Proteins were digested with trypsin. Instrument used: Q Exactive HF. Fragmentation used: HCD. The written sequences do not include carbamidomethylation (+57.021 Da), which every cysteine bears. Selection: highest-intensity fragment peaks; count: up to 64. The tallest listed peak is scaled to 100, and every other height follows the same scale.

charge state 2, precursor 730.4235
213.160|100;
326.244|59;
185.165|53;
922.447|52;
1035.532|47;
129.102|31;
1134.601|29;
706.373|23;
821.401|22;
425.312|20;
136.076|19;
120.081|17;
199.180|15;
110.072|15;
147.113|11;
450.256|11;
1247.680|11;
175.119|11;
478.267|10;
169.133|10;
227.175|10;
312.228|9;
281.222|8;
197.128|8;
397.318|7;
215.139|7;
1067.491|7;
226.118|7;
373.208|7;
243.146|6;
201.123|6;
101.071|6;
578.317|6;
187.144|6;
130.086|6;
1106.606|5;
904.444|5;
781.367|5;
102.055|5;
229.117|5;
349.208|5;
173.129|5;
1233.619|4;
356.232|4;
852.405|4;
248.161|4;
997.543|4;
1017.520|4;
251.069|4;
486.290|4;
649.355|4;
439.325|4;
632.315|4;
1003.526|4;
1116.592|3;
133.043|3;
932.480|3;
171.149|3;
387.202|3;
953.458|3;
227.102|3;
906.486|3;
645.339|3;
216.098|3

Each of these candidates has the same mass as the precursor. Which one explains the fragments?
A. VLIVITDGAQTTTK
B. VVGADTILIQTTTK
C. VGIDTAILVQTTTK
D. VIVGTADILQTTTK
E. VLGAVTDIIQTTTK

Choose A, VLIVITDGAQTTTK.

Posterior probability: 99%
Peak identities: 213.160 [b2]; 326.244 [b3]; 185.165 [a2]; 922.447 [y9]; 1035.532 [y10]; 129.102 [y1-H2O]; 1134.601 [y11]; 706.373 [y7]; 821.401 [y8]; 425.312 [b4]; 199.180 [int LI-CO]; 147.113 [y1]; 450.256 [y4]; 1247.680 [y12]; 227.175 [int LI]; 197.128 [int IT-H2O]; 397.318 [a4]; 215.139 [int IT]; 101.071 [imm(Q)]; 578.317 [y5]; 187.144 [int IT-CO]; 130.086 [y1-NH3]; 904.444 [y9-H2O]; 349.208 [y3]; 248.161 [y2]; 1017.520 [y10-H2O]; 649.355 [y6]; 439.325 [int LIVI]; 1116.592 [y11-H2O]